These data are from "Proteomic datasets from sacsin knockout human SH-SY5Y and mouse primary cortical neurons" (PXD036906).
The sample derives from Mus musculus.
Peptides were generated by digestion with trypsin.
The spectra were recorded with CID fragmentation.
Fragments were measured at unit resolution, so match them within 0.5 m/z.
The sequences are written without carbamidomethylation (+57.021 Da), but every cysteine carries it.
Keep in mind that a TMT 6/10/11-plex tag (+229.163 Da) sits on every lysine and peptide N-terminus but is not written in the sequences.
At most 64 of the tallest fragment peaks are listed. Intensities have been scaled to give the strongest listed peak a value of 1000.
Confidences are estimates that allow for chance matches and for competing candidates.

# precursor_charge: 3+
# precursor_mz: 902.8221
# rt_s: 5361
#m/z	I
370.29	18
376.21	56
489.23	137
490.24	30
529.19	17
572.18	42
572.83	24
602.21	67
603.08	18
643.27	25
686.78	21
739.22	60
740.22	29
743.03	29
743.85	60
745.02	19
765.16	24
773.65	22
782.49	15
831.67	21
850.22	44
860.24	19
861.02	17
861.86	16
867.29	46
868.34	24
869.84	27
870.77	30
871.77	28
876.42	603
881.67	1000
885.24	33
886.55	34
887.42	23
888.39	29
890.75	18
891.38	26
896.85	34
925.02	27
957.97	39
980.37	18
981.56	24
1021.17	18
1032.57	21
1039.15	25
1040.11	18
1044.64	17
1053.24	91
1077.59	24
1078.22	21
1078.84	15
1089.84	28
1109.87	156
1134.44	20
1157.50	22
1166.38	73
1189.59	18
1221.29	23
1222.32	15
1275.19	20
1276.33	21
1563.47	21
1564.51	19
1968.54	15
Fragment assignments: y1 at 376.21, y2 at 489.23, y2 M+1 at 490.24, b3 at 529.19, y7++ at 572.18, y3 at 602.21, y3 M+1 at 603.08, b4 at 643.27, y9++ at 686.78, y4 at 739.22, y4 M+1 at 740.22, y5 at 867.29, y5 M+1 at 868.34, p-H2O+++ at 896.85, y13++ at 925.02, y15++ at 1032.57, b16++ at 1053.24, b17++ at 1109.87, b9 at 1221.29, b9 M+1 at 1222.32, b12 at 1563.47, b12 M+1 at 1564.51
Potential peptides: {"VTVNTNM[Oxidation]TDLNDYLQHILK": "99%"}
Modified residues: oxidation on M7
Chemical formula: C113[13C]8H198N28[15N]2O37S
Monoisotopic mass: 2705.4464 Da
Precursor mass error: -0.7 ppm
Explained intensity: 27%
Species: Mus musculus